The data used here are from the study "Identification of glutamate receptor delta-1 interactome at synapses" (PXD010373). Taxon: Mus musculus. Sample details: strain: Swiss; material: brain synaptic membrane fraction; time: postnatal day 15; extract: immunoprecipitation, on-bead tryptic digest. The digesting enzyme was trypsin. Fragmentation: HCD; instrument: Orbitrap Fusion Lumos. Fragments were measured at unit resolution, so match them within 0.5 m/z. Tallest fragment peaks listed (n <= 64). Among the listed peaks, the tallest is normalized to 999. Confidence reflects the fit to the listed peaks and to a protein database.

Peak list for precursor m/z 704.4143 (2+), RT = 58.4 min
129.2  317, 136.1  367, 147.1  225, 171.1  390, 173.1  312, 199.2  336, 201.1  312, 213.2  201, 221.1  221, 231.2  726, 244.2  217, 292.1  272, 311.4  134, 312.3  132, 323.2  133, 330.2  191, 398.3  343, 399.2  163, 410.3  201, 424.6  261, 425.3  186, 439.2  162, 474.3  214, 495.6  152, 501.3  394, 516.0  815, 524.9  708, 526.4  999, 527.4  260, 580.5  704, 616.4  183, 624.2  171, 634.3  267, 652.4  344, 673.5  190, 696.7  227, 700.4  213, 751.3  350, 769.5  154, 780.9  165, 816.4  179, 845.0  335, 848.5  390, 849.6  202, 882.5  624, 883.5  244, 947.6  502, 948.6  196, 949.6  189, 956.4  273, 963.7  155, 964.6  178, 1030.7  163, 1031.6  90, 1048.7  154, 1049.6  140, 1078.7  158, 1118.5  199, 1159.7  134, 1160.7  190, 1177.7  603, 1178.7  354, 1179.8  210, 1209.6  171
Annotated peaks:
231.2 y2 +VL
882.5 y8
398.3 b4
526.4 b5 +Q
848.5 b8 +PPQ
947.6 b9 +V
474.3 b9²⁺
1048.7 b10 +T
524.9 b10²⁺
1177.7 b11 +E
213.2 y2-H2O
1159.7 b11-H2O
1160.7 b11-NH3
527.4 b5 iso1
849.6 b8 iso1
883.5 y8 iso1
948.6 b9 iso1
1178.7 b11 iso1
Ranked matches:
#1 KAVVQPPQVTEVL (high)
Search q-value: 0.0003 | From protein: MAP7 domain-containing protein 1 (Map7d1, A2AJI0) | Observed mass: 1406.814 Da